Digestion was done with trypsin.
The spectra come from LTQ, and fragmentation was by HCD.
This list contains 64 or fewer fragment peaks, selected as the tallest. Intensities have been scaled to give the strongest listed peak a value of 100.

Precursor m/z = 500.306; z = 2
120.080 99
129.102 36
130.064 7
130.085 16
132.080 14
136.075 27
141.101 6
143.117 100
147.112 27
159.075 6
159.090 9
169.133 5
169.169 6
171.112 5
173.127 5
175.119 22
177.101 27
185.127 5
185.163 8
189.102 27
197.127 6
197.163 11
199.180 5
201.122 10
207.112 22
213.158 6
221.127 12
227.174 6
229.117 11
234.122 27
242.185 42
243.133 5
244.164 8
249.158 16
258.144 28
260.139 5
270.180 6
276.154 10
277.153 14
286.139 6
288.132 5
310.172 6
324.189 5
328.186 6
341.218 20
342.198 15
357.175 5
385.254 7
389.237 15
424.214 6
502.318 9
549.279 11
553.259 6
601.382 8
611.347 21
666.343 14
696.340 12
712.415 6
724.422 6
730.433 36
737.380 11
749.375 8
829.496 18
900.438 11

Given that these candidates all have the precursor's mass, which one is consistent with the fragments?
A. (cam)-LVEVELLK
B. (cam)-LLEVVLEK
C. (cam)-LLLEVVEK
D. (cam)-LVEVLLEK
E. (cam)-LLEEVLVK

(cam)-LVEVLLEK, listed as D. Tally of matched b and y ions: 7 for A, 5 for B, 4 for C, 9 for D and 3 for E.

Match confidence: 85%
Peak assignments:
ion	m/z
y1-H2O	129.102
y1-NH3	130.085
a1	143.117
y1	147.112
b1	171.112
a2	242.185
y2-H2O	258.144
b2	270.180
y2	276.154
int VEV-H2O	310.172
int EVL-H2O	324.189
int VEV	328.186
int EVL	342.198
y3	389.237
y4	502.318
y5	601.382
y6-H2O	712.415
y6	730.433
y7	829.496